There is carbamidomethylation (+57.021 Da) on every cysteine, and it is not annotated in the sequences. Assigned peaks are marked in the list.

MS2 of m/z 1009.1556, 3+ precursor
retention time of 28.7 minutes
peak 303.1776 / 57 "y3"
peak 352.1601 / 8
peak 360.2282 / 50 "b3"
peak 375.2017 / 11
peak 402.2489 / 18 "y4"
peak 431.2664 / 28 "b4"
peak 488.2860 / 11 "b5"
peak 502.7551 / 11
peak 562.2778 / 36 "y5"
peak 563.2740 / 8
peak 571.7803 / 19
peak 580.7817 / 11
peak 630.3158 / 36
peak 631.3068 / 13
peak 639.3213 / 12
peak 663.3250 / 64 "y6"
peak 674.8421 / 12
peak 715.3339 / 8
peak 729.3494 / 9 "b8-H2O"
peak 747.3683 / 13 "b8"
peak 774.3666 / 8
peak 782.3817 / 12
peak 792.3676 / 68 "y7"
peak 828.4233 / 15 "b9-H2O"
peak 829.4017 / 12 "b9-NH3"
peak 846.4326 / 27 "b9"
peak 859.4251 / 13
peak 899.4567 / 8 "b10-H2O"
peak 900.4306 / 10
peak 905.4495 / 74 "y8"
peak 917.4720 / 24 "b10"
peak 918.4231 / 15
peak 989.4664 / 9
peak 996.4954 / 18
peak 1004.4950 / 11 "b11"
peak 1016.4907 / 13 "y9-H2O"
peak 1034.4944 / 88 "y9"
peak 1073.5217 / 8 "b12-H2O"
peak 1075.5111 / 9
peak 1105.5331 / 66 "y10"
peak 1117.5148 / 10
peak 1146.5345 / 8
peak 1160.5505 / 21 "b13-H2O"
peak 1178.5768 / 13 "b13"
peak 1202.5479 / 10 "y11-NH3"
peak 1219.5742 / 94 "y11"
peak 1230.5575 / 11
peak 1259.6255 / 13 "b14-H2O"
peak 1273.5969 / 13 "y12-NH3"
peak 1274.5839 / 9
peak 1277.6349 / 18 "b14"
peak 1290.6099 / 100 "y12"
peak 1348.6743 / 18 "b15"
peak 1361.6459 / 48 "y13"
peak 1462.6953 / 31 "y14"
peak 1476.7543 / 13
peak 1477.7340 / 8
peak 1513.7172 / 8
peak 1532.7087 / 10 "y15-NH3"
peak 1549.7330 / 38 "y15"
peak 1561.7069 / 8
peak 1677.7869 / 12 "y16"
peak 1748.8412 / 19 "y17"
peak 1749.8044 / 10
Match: FVIAGN(+0.98)GSVASSSVAQSTAANAELETCVAGR
How sure: 95%
Could also be: nothing close
Mods: deamidation on N6 | Elemental formula: C125H205N37O48S | Calculated mass: 3024.4458 Da | Share of listed intensity explained: 78% | Cleavages seen: 23 of 30 | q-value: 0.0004 | Protein: FHA domain/TonB domain protein (MXAN_4867, Q1D2U8) | Position in protein: 582-612 | Protein's organism: Myxococcus xanthus | Observed mass: 3024.445 Da | Residues whose order the peaks leave open: F1-I3, N6-S8, A29-R31

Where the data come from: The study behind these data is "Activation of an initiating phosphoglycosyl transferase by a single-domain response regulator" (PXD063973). Organism(s): Myxococcus xanthus DK 1622. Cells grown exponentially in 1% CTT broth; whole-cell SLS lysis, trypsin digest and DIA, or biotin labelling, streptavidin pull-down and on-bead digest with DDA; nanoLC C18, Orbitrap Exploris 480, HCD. The proteins were cleaved with trypsin. Spectra from Orbitrap Exploris 480, fragmentation method HCD.